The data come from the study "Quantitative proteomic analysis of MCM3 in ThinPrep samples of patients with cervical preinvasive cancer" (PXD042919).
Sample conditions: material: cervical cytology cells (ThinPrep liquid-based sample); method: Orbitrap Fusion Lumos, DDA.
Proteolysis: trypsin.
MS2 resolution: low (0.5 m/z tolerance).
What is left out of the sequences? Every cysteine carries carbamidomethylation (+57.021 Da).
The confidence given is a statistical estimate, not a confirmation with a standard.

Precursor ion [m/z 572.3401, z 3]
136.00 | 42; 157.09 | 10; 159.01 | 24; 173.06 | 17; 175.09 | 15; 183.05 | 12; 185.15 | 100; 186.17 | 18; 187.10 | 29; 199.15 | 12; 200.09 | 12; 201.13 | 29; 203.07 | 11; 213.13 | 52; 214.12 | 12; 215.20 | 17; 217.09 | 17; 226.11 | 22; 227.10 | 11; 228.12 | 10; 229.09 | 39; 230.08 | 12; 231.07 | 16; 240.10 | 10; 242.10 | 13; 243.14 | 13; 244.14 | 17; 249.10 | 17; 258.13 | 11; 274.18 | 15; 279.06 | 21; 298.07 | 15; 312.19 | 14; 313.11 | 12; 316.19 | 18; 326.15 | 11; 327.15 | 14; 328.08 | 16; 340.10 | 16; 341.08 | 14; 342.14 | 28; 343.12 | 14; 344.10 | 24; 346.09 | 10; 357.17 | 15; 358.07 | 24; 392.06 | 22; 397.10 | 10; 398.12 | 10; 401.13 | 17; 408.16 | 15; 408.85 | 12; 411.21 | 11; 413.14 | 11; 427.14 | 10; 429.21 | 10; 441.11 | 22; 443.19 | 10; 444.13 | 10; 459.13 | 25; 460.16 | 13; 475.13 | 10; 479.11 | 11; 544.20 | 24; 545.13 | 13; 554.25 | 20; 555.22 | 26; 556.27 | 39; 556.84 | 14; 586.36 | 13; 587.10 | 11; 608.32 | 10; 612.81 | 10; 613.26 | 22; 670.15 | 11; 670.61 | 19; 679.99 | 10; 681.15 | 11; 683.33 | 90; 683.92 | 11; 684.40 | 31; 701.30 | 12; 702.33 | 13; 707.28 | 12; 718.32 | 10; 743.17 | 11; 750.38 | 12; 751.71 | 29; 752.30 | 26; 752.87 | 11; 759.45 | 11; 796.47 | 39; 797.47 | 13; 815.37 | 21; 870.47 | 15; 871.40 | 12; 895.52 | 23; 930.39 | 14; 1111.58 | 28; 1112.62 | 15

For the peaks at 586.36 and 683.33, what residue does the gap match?
The gap equals 96.97 and corresponds to proline (P), which has a residue mass of 97.05.

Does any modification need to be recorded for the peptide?
No reportable modification.

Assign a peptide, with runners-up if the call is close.
VLYDISEVLPGKLLR
Estimated confidence: 0.99
Alternatives: none close

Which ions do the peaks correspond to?
136.00 → imm. Y
175.09 → y1
185.15 → a2
213.13 → b2
401.13 → y3
556.27 → y10++
586.36 → y5
612.81 → y11++
670.61 → y12++
683.33 → y6
796.47 → y7
797.47 → y7 13C
895.52 → y8
1111.58 → y10
1112.62 → y10 13C

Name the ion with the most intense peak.
m/z 185.15, ion a2, the first 2 residues (VL), charge 1+, minus CO.

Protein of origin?
Cytosolic phospholipase A2 delta (PLA2G4D, Q86XP0), residues 107 to 121.